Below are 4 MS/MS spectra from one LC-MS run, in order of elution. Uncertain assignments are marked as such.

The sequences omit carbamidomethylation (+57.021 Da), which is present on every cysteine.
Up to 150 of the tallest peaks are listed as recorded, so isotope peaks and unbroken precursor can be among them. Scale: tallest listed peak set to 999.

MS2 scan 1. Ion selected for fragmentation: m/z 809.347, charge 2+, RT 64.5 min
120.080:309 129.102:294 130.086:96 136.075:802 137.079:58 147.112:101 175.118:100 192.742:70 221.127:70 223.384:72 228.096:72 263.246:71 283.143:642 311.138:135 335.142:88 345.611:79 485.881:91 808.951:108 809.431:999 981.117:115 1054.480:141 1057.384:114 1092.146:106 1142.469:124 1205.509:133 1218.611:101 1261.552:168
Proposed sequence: unknown

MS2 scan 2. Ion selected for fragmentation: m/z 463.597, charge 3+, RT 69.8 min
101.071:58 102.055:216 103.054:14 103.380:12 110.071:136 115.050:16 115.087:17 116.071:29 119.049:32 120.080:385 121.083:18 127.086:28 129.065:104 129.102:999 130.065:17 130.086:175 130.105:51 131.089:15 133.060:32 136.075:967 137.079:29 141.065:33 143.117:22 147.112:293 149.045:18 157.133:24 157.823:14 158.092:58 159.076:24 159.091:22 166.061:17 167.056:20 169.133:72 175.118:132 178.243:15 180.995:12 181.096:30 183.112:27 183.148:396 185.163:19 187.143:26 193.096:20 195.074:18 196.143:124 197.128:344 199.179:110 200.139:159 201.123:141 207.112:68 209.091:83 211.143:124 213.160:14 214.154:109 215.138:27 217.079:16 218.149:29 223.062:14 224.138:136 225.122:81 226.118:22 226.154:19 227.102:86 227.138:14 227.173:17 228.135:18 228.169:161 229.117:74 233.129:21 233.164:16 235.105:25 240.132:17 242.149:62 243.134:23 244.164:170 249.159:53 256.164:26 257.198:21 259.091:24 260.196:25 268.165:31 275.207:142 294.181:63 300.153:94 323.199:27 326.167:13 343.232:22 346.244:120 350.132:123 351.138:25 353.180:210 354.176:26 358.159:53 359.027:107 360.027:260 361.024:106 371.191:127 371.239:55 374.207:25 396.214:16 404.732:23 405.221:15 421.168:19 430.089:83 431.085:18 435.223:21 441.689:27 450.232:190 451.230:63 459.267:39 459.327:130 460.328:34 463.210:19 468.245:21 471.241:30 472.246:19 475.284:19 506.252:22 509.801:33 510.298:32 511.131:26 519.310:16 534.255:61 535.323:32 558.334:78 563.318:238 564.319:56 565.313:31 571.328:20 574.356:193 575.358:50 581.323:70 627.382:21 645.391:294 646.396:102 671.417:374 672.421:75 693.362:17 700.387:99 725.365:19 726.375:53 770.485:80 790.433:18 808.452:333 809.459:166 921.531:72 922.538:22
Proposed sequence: no reliable match

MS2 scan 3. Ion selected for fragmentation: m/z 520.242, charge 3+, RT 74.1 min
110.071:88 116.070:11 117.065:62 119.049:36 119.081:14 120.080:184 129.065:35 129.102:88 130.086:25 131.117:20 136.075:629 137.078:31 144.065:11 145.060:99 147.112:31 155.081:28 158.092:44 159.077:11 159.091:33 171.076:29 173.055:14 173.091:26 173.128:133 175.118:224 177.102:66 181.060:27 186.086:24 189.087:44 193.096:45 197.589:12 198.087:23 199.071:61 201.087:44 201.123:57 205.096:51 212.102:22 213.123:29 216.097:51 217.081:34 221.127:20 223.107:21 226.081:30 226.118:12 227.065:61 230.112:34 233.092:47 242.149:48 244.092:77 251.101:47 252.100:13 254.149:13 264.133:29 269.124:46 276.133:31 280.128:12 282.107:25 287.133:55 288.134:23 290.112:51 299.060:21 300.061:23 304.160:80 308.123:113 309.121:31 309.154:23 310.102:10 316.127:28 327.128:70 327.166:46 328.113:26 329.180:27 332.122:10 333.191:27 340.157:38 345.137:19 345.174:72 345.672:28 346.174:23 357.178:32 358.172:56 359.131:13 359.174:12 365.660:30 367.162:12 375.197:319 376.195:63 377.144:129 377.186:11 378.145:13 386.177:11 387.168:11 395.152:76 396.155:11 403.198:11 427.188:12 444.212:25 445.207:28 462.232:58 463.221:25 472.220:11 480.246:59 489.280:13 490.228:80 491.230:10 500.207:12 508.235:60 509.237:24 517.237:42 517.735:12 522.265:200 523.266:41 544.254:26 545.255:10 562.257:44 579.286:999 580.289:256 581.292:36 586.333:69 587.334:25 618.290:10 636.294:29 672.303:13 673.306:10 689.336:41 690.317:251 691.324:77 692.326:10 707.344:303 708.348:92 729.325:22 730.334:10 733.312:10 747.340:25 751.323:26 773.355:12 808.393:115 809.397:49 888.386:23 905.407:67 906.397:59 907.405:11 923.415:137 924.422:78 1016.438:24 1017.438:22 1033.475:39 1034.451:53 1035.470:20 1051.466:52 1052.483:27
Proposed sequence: no reliable match

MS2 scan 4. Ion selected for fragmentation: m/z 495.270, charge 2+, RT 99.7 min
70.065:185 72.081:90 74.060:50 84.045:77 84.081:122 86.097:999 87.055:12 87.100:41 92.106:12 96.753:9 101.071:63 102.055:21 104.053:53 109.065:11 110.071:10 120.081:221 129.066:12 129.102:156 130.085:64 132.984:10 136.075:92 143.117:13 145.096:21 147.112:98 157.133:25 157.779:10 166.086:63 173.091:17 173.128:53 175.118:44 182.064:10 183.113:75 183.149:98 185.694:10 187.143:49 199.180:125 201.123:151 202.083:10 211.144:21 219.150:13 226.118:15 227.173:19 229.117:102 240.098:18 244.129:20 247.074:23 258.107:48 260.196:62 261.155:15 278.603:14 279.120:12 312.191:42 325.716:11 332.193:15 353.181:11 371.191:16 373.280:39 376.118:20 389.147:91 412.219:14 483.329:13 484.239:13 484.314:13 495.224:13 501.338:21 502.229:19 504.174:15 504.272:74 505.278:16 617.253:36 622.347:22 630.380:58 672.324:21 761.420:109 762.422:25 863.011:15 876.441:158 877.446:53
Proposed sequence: LDMEQLLK (confidence 98%)
Bonds covered: 7 of 7
Taxon: Mytilus edulis
Matched peaks: 86.097 immonium L/I, 876.441 y(7), 129.102 y(1)-H2O, 201.123 a(2), 199.180 internal LL-CO, 84.081 immonium K-NH3, 761.420 y(6), 229.117 b(2), 147.112 y(1), 389.147 internal MEQ, 84.045 immonium E-H2O, 130.085 y(1)-NH3, 101.071 immonium Q, 260.196 y(2), 630.380 y(5), 104.053 immonium M, 877.446 y(7) M+1, 258.107 internal EQ, 87.100 immonium L/I M+1, 373.280 y(3), 617.253 b(5), 762.422 y(6) M+1, 247.074 internal DM, 102.055 immonium E, 501.338 y(4), 376.118 internal DME, 502.229 internal MEQL, 227.173 internal LL, 240.098 internal EQ-H2O, 371.191 internal EQL, 504.174 internal DMEQ, 483.329 y(4)-H2O, 484.314 y(4)-NH3, 353.181 internal EQL-H2O

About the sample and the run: organism=Mytilus edulis. The study tests how isolated mitochondria of the blue mussel respond to acute hypoxia-reoxygenation stress (10 min anoxia then 15 min reoxygenation) compared with normoxic controls. Enriched mitochondrial phosphoproteins were analysed by label-free LC-MS/MS in five biological replicates per condition. Recorded for this sample: material: digestive gland mitochondria; extract: phosphoprotein enrichment; treatment: hypoxia-reoxygenation (10 min anoxia, 15 min reoxygenation). Proteolysis: trypsin. Instrument | Q Exactive.